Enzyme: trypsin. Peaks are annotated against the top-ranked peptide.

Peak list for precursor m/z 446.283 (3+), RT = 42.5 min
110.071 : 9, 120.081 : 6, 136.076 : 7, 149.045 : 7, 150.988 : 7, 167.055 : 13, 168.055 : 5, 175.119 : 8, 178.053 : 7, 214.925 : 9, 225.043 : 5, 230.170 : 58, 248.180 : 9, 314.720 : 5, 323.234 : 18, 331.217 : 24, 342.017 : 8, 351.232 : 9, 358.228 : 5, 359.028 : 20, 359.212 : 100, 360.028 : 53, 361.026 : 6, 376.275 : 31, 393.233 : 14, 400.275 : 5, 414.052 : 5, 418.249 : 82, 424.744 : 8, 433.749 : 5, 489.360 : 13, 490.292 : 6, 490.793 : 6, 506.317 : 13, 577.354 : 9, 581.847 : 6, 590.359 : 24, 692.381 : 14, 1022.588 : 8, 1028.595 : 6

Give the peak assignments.
376.275 y1 | 489.360 y2 | 323.234 y3^2 | 393.233 b1 | 506.317 b2 | 577.354 b3 | 692.381 b4 | 424.744 b5^2 | 314.720 y3-NH3^2 | 136.076 imm. Y | 230.170 intact tag

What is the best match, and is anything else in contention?
(tmt)-YLADRLK(tmt)
Confidence: 99%

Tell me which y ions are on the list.
y1, y2 and y3.

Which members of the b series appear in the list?
b1, b2, b3, b4 and b5.